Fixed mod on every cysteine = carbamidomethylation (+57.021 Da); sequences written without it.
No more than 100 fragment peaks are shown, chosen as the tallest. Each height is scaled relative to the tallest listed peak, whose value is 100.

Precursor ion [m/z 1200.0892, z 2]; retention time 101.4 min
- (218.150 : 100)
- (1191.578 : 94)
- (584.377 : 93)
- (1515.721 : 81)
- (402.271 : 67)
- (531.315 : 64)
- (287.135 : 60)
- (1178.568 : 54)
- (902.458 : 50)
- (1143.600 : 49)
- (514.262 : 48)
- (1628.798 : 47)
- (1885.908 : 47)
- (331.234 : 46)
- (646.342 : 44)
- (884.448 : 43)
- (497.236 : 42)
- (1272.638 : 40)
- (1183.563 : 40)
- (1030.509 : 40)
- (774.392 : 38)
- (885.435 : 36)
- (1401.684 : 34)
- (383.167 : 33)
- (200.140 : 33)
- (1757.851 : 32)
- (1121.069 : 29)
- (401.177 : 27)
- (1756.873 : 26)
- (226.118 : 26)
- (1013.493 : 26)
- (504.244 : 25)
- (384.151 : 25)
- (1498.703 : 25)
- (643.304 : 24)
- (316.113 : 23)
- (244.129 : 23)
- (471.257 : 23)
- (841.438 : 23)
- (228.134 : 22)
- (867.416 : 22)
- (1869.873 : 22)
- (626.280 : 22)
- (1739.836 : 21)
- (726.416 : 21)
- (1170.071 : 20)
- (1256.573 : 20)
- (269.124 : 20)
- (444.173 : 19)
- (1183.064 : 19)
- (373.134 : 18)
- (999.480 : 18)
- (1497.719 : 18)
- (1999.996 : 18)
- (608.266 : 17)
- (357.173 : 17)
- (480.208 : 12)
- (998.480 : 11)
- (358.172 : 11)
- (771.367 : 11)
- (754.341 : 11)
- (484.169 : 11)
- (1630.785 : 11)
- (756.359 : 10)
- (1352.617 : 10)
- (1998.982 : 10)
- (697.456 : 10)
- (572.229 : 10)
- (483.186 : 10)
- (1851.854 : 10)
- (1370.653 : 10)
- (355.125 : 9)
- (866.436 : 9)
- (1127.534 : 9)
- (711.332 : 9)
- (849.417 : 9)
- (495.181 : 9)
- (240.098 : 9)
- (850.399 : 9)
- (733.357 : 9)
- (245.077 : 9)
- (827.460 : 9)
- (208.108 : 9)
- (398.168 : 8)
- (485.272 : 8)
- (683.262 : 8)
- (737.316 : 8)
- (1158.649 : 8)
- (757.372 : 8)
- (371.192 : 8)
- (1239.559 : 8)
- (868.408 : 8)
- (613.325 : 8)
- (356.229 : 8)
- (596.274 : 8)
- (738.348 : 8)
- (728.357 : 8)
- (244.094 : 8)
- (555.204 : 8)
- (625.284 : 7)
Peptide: (carb)-DKNIEQLNEELQQQDEAIAK (probable)
PTMs: carbamylation on the N-terminus; Elemental formula: C99H163N29O40; Calculated mass: 2398.1612 Da; Precursor mass error: +1.1 ppm; Intensity explained: 71%; Backbone bonds with an ion: 18 of 19; Precursor neutral mass: 2398.164 Da
What each peak is:
m/z 200.140: y2-H2O
m/z 218.150: y2
m/z 228.134: internal NI
m/z 244.094: internal NE
m/z 245.077: internal DE
m/z 269.124: b2-H2O
m/z 287.135: b2
m/z 316.113: internal DEA
m/z 331.234: y3
m/z 355.125: internal NEE-H2O
m/z 356.229: internal KNI
m/z 357.173: internal NIE
m/z 371.192: internal IEQ
m/z 373.134: internal NEE
m/z 383.167: b3-H2O
m/z 384.151: b3-NH3
m/z 401.177: b3
m/z 402.271: y4
m/z 444.173: internal QDEA
m/z 485.272: internal KNIE
m/z 497.236: b4-NH3
m/z 514.262: b4
m/z 531.315: y5
m/z 625.284: b5-H2O
m/z 626.280: b5-NH3
m/z 643.304: b5
m/z 646.342: y6
m/z 754.341: b6-NH3
m/z 757.372: y7-NH3
m/z 771.367: b6
m/z 774.392: y7
m/z 866.436: b7-H2O
m/z 867.416: b7-NH3
m/z 868.408: b14-H2O++
m/z 884.448: b7
m/z 885.435: y8-NH3
m/z 902.458: y8
m/z 998.480: b8
m/z 1013.493: y9-NH3
m/z 1030.509: y9
m/z 1121.069: y19++
m/z 1127.534: b9
m/z 1143.600: y10
m/z 1191.578: precursor-NH3++
m/z 1239.559: b10-NH3
m/z 1256.573: b10
m/z 1272.638: y11
m/z 1352.617: b11-NH3
m/z 1401.684: y12
m/z 1497.719: b12
m/z 1498.703: y13-NH3
m/z 1515.721: y13
m/z 1628.798: y14
m/z 1739.836: y15-NH3
m/z 1756.873: y15
m/z 1851.854: b15-NH3
m/z 1885.908: y16
m/z 1998.982: y17
m/z 1999.996: y17 M+1

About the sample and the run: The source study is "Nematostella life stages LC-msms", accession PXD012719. Sample species: Nematostella vectensis. The proteins underwent trypsin digestion. Fragmentation: HCD; instrument: Q Exactive.